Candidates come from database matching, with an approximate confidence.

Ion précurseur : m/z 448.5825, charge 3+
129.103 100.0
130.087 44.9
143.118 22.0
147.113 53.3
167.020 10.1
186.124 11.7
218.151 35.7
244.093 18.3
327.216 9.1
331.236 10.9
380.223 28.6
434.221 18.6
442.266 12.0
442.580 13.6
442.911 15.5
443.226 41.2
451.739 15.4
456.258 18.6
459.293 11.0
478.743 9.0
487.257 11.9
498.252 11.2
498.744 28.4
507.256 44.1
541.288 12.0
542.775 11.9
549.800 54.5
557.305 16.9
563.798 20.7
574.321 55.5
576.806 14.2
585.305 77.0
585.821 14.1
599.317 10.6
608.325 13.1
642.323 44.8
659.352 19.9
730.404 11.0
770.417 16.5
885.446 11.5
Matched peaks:
  147.11 y1 +K
  218.15 y2 +A
  331.24 y3 +I
  459.29 y4 +Q
  574.32 y5 +D
  380.22 y7 2+ +GK
  327.22 b3 +GLR
  456.26 b4 +E
  585.31 b5 +E
  642.32 b6 +G
  770.42 b7 +K
  885.45 b8 +D
  443.23 b8 2+
  507.26 b9 2+ +Q
  563.80 b10 2+ +I
  599.32 b11 2+ +A
  129.10 y1-H2O
  130.09 y1-NH3
  442.27 y4-NH3
  434.22 b8-H2O 2+
  498.25 b9-H2O 2+
  498.74 b9-NH3 2+
  143.12 a2
  557.31 a5
  442.58 parent-H2O 3+
  442.91 parent-NH3 3+
  186.12 internal GK
  244.09 internal DQ
Suggested sequence: GLREEGKDQIAK (0.99)
Molecular formula: C56H98N18O20
Theoretical neutral mass: 1342.7205 Da
Backbone bonds with an ion: 9 of 11
Protein: Tetrahydromethanopterin S-methyltransferase subunit H (mtrH, Q6LWY7)
Residues: 243-254
Neutral mass: 1342.726 Da
Stretches of unproven order: G1-R3

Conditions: The study's record names Nitratidesulfovibrio vulgaris str. Hildenborough and Methanococcus maripaludis S2. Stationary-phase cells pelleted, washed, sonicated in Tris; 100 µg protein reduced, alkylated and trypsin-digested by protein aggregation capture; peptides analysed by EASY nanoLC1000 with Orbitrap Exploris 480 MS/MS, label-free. Experimental condition: treatment: monoculture; material: whole cells; medium: CCMA medium, anaerobic, 37 °C; time: stationary phase. The peptides result from digestion with trypsin. The instrument was Orbitrap Exploris 480, and the fragmentation method was HCD.